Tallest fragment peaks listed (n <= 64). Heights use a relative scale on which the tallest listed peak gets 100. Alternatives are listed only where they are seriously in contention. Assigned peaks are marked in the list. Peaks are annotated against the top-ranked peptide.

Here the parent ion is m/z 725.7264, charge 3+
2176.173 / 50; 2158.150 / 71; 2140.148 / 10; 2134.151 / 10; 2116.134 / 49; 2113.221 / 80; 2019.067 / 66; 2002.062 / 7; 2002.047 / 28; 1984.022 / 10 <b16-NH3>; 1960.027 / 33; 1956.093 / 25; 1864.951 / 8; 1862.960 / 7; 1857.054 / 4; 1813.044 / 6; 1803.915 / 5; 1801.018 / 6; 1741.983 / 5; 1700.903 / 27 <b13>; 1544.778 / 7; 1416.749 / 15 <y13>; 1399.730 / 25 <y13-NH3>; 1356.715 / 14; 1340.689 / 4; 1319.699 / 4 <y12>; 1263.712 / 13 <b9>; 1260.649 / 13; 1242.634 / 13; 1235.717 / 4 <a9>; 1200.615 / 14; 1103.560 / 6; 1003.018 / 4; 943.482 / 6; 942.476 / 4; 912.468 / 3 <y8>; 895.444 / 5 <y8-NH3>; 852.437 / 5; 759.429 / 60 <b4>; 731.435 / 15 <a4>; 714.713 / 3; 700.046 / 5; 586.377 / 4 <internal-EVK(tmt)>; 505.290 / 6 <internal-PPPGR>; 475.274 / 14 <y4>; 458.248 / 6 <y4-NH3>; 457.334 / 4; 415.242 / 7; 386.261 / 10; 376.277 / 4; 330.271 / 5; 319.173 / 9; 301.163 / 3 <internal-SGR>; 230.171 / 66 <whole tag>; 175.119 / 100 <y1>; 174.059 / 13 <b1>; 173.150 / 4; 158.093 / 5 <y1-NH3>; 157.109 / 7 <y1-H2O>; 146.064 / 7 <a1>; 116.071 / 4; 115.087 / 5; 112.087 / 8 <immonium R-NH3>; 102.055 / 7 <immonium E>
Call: (ac)-MEVK(tmt)PPPGRPQPDSGRR
Probability correct: 90%
Explained intensity: 41% | Taxon: Homo sapiens | Precursor neutral mass: 2174.157 Da

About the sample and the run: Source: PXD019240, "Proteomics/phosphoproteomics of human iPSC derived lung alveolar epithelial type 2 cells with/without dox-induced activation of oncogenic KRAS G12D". Species sampled: Homo sapiens. Digestion protease: trypsin. Instrument | Q Exactive HF-X. Fragment m/z values are singly charged equivalents where a charge could be assigned, and as recorded otherwise.